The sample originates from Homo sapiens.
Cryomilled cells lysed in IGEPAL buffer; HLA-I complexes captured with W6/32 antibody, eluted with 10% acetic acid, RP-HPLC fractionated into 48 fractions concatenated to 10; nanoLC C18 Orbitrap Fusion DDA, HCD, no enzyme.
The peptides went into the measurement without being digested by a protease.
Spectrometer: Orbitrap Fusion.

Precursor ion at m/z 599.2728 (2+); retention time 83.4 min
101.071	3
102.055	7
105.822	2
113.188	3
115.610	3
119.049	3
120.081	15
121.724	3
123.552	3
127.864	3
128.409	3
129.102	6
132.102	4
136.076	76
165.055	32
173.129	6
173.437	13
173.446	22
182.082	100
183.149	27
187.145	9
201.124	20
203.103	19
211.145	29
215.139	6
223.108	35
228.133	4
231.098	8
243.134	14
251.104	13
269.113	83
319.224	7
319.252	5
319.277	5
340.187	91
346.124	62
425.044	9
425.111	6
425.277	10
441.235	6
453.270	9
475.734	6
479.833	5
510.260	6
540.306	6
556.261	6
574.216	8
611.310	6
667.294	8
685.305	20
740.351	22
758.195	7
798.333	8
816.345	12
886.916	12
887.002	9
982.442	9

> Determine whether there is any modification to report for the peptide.
No, there is none to report.

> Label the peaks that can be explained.
Imm-E (102.055), Imm-Y (136.076), internal IS-CO (173.129), y1 (182.082), internal PL-CO (183.149), internal IS (201.124), a2 (203.103), internal PL (211.145), internal LE-CO (215.139), b2 (231.098), internal LE (243.134), y2-H2O (251.104), y2 (269.113), internal PLE (340.187), b3 (346.124), internal PLEI (453.270), internal PLEIS (540.306), b5 (574.216), b7-H2O (798.333), b7 (816.345)

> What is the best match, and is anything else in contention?
1. TEDMPLEISY	99%

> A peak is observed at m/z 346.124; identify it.
m/z: 346.124 | Ion: b3 | Description: the first 3 residues (TED), charge 1+

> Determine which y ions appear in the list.
y1 and y2.